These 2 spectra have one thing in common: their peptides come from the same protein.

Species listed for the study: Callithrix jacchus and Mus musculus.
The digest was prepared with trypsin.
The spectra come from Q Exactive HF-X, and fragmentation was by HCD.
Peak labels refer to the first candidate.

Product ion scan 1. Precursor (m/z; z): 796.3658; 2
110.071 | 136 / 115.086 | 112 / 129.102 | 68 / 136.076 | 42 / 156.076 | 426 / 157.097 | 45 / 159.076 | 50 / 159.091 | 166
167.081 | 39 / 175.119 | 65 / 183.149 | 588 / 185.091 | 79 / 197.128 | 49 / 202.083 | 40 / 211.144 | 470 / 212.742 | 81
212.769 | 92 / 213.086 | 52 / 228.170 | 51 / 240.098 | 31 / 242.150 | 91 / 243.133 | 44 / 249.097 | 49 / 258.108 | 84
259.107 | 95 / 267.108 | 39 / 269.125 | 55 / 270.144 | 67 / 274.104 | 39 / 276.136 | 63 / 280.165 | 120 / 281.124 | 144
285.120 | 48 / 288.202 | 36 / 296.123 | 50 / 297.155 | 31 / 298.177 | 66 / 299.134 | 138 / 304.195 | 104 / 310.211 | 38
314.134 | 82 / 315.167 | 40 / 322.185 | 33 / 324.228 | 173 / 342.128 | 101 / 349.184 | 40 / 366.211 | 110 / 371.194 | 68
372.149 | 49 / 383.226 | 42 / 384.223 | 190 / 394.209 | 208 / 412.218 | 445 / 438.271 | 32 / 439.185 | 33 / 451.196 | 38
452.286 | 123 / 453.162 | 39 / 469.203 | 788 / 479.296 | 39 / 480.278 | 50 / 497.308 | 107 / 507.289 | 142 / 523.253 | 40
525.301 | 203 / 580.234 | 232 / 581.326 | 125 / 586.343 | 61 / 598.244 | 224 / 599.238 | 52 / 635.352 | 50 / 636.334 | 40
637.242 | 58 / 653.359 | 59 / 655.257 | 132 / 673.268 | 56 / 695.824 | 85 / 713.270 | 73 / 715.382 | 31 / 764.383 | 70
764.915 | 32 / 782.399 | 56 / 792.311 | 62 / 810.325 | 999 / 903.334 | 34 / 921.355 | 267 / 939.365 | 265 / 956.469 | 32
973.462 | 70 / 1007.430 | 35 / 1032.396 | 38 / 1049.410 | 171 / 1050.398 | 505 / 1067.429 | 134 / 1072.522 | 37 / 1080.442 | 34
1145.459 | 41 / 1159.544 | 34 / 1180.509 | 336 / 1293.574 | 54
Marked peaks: 110.071 = Imm-H, 156.076 = y1, 157.097 = int. SP-CO, 167.081 = int. SP-H2O, 183.149 = int. PI-CO, 185.091 = int. SP, 202.083 = b3, 211.144 = int. PI, 213.086 = int. PD, 240.098 = int. QE-H2O, 242.150 = int. IQ, 258.108 = int. QE, 267.108 = y2-H2O, 280.165 = int. SPI-H2O, 281.124 = b4-H2O, 285.120 = y2, 296.123 = int. EPS-H2O, 298.177 = int. SPI, 299.134 = b4, 314.134 = int. EPS, 324.228 = int. PII, 342.128 = int. EPD, 371.194 = int. IQE, 372.149 = y3, 384.223 = a5, 394.209 = b5-H2O, 412.218 = b5, 451.196 = y4-H2O, 452.286 = int. PIIQ, 469.203 = y4, 497.308 = a6, 507.289 = b6-H2O, 525.301 = b6, 580.234 = y5-H2O, 581.326 = int. PIIQE, 598.244 = y5, 635.352 = b7-H2O, 636.334 = b7-NH3, 653.359 = b7, 655.257 = int. PDEPSE, 695.824 = y12(2+), 713.270 = y6, 764.383 = b8-H2O, 782.399 = b8, 792.311 = y7-H2O, 810.325 = y7, 921.355 = y8-H2O, 939.365 = y8, 1049.410 = y9-H2O, 1050.398 = y9-NH3, 1067.429 = y9, 1180.509 = y10
First choice: GGSPIIQEPDEPSEH [firm, 99%]

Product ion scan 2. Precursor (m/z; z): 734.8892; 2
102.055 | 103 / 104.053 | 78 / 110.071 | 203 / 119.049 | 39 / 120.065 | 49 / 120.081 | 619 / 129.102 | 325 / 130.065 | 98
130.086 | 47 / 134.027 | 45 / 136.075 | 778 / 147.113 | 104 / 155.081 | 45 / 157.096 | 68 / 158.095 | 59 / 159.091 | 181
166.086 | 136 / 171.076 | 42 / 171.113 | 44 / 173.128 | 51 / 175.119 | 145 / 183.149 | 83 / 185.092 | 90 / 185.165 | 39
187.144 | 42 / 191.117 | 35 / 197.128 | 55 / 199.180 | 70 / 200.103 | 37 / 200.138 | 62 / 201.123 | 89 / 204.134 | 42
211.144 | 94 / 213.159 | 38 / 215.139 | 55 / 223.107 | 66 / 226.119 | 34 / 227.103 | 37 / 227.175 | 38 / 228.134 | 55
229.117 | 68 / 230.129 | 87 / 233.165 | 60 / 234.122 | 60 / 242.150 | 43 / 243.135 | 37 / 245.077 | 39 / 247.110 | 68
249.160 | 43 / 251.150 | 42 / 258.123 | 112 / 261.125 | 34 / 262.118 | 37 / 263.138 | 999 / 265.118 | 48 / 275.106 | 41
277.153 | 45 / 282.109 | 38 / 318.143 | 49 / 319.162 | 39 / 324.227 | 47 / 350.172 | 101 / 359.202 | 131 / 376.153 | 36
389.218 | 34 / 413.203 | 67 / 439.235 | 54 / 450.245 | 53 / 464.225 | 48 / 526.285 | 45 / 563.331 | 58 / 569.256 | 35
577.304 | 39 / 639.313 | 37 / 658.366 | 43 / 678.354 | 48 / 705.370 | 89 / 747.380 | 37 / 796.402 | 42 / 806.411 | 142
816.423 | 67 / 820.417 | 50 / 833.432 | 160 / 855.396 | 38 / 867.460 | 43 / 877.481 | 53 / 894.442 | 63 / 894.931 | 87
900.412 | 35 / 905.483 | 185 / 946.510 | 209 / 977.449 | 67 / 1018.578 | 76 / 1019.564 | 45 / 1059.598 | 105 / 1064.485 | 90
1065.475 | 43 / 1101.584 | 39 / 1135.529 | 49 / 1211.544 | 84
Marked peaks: 110.071 = Imm-H, 120.081 = Imm-F, 166.086 = y1, 200.103 = b2, 263.138 = y2, 350.172 = y3, 450.245 = b4, 563.331 = b5, 678.354 = b6, 806.411 = b7, 877.481 = a8, 905.483 = b8, 1018.578 = b9, 1101.584 = b10-H2O
First choice: AQLHLDQVLTSPF [firm, 99%]

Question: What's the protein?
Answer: Ankyrin-2 isoform 1 (ANK2, U3FYB0, Callithrix jacchus).